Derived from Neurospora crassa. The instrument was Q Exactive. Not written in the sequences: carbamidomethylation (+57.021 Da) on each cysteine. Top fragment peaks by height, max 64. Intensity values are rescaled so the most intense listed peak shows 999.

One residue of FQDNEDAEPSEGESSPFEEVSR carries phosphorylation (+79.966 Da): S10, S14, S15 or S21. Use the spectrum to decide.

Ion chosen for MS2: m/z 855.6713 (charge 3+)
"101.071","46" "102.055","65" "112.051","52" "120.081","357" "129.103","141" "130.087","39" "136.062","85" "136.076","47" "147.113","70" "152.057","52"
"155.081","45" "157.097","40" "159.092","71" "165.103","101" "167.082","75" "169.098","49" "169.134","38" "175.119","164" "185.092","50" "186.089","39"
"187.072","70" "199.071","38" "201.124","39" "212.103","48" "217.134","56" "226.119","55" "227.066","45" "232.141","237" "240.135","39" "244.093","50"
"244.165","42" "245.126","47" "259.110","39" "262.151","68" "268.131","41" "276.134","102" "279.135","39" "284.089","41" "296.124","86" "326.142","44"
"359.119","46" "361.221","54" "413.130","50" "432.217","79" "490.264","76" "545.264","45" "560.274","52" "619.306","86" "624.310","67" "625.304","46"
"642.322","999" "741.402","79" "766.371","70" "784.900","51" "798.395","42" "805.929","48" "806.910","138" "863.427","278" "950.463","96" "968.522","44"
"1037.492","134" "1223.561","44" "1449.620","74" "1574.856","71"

The modification sits at S10, so the peptide is FQDNEDAEPS(+79.97)EGESSPFEEVSR. S10 accounts for y9 at 1037.492 and y11 at 1223.561, which S14 cannot do. There is a fit between y8 at 950.463, y9 at 1037.492 and y11 at 1223.561 and S10, and none between y8 at 950.463, y9 at 1037.492 and y11 at 1223.561 and S15. With the modification on S10 there is a fit to y7 at 863.427, y8 at 950.463 and y9 at 1037.492; with it on S21 there is not.

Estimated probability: 0.99
Interpreted peaks: 101.071 -> Imm-Q | 102.055 -> Imm-E | 120.081 -> Imm-F | 175.119 -> y1 | 245.126 -> y2-NH3 | 259.110 -> b2-NH3 | 262.151 -> y2 | 276.134 -> b2 | 359.119 -> internal-DNE | 361.221 -> y3 | 432.217 -> y7^2+ | 490.264 -> y4 | 619.306 -> y5 | 766.371 -> y6 | 863.427 -> y7 | 950.463 -> y8 | 1037.492 -> y9 | 1223.561 -> y11